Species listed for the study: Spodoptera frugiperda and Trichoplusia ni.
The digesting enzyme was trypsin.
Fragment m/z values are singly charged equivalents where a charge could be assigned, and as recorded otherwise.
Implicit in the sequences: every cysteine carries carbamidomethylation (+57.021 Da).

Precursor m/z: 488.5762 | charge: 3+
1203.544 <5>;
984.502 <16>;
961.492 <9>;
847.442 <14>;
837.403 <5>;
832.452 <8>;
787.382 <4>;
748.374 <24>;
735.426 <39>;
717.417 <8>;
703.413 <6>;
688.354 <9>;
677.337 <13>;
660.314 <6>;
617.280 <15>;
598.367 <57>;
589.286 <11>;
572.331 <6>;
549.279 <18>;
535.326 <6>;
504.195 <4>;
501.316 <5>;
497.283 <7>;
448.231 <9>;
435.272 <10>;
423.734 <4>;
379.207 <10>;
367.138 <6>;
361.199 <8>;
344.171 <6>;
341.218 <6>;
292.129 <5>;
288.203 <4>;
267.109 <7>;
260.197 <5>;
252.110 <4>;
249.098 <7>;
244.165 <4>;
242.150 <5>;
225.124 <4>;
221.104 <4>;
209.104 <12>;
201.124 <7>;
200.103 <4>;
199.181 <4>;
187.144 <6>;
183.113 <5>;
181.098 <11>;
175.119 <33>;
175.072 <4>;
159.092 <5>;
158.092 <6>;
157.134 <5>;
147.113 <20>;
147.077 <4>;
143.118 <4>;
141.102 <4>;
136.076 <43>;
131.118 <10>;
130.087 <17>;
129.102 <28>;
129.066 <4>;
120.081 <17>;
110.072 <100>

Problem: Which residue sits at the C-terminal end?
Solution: Arginine (R).

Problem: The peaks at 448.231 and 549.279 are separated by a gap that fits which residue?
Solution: Spacing 101.048 -> threonine (T), residue mass 101.048.

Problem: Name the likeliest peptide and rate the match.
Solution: LDNHHVAQTSWR
P(correct): 0.99

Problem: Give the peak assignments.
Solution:
175.119,y1
361.199,y2
448.231,y3
549.279,y4
677.337,y5
748.374,y6
847.442,y7
984.502,y8
617.280,b5
787.382,b7
158.092,y1-NH3
344.171,y2-NH3
660.314,y5-NH3
201.124,a2
589.286,a5
367.138,int. DNH
504.195,int. DNHH
110.072,immonium H
159.092,immonium W

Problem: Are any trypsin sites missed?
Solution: None.

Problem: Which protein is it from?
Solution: protein kinase C (LOC118263990, A0A9R0CX28, Spodoptera frugiperda), residues 414 to 425.